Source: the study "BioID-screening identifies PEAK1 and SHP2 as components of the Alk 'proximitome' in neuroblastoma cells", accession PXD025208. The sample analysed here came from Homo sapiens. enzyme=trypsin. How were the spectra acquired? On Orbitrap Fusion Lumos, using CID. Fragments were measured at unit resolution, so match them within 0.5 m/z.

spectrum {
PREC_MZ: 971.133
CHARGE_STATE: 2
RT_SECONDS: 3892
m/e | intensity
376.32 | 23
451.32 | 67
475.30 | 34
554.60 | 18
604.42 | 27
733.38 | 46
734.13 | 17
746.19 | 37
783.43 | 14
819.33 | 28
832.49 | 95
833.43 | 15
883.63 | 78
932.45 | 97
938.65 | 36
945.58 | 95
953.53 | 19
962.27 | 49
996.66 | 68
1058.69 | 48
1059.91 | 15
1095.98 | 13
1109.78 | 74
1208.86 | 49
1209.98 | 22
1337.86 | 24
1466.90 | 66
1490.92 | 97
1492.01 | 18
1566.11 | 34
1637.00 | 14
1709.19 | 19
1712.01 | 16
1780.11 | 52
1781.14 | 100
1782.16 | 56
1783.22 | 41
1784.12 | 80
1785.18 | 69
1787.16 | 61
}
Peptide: (+304.21)-AVEEVILK(+304.21)K(+304.21)
Conf.: almost certain
Runners-up: -
Mods: a TMTpro tag on the N-terminus, a TMTpro tag on K8 and a TMTpro tag on K9
Theoretical neutral mass: 1940.2492 Da
Matched intensity: 60%
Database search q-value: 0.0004
Species: Homo sapiens
Order not shown by the fragments: none
Identified fragments: 376.32 = b1; 451.32 = y1; 475.30 = b2; 604.42 = b3; 733.38 = b4; 734.13 = y7 2+; 746.19 = b8 2+; 783.43 = y8 2+; 832.49 = b5; 833.43 = b5 isotope; 883.63 = y2; 945.58 = b6; 962.27 = parent-H2O 2+; 996.66 = y3; 1058.69 = b7; 1109.78 = y4; 1208.86 = y5; 1209.98 = y5 isotope; 1337.86 = y6; 1466.90 = y7; 1490.92 = b8; 1492.01 = b8 isotope; 1566.11 = y8